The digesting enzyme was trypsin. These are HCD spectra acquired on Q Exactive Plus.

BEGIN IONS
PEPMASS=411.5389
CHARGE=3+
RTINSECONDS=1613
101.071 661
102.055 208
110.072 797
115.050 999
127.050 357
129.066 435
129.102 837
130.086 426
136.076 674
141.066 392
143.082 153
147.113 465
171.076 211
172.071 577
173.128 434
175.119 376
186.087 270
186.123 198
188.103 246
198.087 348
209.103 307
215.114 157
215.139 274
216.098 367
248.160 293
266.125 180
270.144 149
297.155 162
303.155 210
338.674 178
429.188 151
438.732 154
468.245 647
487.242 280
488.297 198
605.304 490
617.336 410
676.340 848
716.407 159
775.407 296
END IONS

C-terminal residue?
Lysine, K.

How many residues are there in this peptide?
It has 13 residues.

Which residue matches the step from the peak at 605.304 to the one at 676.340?
Delta = 71.036; match: alanine (A) (residue mass 71.037).

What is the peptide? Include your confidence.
{"GGGANTVAHGYTK": 0.99}

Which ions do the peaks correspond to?
101.071 is int GA-CO; 110.072 is immonium H; 115.050 is b2; 129.066 is int GA; 129.102 is y1-H2O; 130.086 is y1-NH3; 136.076 is immonium Y; 147.113 is y1; 172.071 is b3; 186.087 is int AN; 188.103 is int NT-CO; 198.087 is int NT-H2O; 209.103 is int AH; 216.098 is int NT; 248.160 is y2; 266.125 is int AHG; 303.155 is y5++; 338.674 is y6++; 429.188 is int AHGY; 438.732 is y8++; 468.245 is y4; 487.242 is y9-NH3++; 605.304 is y5; 676.340 is y6; 775.407 is y7

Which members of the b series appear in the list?
b2 and b3.

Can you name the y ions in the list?
y1, y2, y4, y5, y6, y7 and y8.

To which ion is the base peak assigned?
What appears at m/z 115.050 is b2, namely the first 2 residues (GG), charge 1+.

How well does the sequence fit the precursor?
From the calculated m/z, 411.5388, an error of +0.3 ppm follows.